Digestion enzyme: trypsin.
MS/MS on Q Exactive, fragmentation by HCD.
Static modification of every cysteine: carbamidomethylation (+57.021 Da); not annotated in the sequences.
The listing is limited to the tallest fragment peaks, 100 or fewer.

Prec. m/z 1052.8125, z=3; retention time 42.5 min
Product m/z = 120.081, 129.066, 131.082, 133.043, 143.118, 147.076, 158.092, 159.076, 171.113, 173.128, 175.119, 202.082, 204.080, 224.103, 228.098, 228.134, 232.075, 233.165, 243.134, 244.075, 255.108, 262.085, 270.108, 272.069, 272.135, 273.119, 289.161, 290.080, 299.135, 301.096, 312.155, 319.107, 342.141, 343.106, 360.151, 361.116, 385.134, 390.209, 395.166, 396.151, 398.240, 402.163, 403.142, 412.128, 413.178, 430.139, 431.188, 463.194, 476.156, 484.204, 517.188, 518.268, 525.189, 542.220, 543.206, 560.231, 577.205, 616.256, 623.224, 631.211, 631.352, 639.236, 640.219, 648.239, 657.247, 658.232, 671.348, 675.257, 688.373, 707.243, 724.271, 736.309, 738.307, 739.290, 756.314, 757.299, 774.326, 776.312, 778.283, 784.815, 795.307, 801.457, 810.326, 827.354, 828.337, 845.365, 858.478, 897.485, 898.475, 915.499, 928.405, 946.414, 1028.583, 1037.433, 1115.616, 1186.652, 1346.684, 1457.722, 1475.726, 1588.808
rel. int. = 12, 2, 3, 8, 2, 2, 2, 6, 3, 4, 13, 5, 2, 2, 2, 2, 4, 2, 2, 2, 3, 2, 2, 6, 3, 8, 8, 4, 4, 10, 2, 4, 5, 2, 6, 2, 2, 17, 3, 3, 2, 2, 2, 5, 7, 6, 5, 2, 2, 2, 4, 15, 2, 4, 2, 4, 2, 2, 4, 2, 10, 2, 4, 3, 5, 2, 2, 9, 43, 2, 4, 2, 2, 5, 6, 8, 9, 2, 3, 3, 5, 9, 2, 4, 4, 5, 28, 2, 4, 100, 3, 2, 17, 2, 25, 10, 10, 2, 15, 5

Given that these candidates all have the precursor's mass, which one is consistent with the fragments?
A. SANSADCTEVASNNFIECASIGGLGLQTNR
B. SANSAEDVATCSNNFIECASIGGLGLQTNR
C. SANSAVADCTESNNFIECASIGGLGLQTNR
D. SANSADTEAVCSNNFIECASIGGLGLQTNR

Candidate B.

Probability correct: 99%
Annotation: 915.50 y_9 | 688.37 y_6 | 858.48 y_8 | 1115.62 y_11 | 1028.58 y_10 | 390.21 y_3 | 518.27 y_4 | 1475.73 y_14 | 175.12 y_1 | 120.08 Imm-F | 301.10 CAS-H2O internal | 1346.68 y_13 | 631.35 y_5 | 1186.65 y_12 | 675.26 b_7 | 774.33 b_8 | 801.46 y_7 | 757.30 b_8-NH3 | 273.12 b_3 | 289.16 y_2 | 133.04 Imm-C(cam) | 413.18 b_5-H2O | 159.08 b_2 | 360.15 b_4 | 756.31 b_8-H2O | 272.07 EC-H2O internal | 202.08 NS internal | 845.37 b_9 | 431.19 b_5 | 657.25 b_7-H2O | 342.14 b_4-H2O | 1588.81 y_15 | 898.48 y_9-NH3 | 232.08 CA internal | 542.22 b_6-H2O | 828.34 b_9-NH3 | 827.35 b_9-H2O | 560.23 b_6 | 319.11 CAS internal | 290.08 EC internal | 255.11 b_3-H2O | 131.08 a_2 | 171.11 VA internal | 272.14 y_2-NH3 | 928.41 b_10-H2O | 658.23 b_7-NH3 | 243.13 IE internal | 204.08 CA-CO internal | 228.13 IGG internal | 897.49 y_9-H2O | 343.11 ECA-H2O internal | 543.21 b_6-NH3 | 463.19 SNNF internal | 158.09 y_1-NH3 | 402.16 NSAE internal | 262.09 TC internal | 244.08 TC-H2O internal | 143.12 VA-CO internal | 476.16 CSNN internal | 946.41 b_10 | 671.35 y_6-NH3 | 361.12 ECA internal | 1457.72 y_14-H2O